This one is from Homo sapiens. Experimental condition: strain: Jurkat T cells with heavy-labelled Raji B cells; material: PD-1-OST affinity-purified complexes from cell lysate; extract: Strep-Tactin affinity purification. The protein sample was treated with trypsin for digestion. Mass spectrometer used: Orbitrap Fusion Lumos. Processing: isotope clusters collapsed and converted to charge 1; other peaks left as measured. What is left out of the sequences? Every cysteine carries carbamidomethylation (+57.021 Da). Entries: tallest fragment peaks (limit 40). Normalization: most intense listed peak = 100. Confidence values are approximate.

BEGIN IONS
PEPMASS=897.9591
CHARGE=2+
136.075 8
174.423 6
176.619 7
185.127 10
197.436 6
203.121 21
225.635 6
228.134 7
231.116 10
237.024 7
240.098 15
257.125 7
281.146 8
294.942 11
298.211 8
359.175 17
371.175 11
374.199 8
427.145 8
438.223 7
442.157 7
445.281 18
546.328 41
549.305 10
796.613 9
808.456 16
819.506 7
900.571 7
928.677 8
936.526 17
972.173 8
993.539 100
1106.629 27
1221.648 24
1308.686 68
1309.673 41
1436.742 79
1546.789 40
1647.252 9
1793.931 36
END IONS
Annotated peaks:
993.539 → y8+
1436.742 → y12+
1308.686 → y11+
546.328 → y4+
1546.789 → y13-H2O+
1106.629 → y9+
1221.648 → y10+
203.121 → a2+
445.281 → y3+
359.175 → b3+
936.526 → y7+
808.456 → y6+
185.127 → y1+
231.116 → b2+
298.211 → y2+
136.075 → imm. Y
257.125 → int. QQ
228.134 → int. VQ
Proposed peptide: MVQQSDLGQYVTFLR[Label:13C(6)15N(4)]
Probability: 0.99
Mods: a heavy SILAC label on R15 | Monoisotopic mass: 1793.9010 Da | Precursor error: +1.5 ppm | Protein: Alpha-1,3/1,6-mannosyltransferase ALG2 (ALG2, Q9H553) | Position in protein: 287-301 | Neutral mass: 1793.904 Da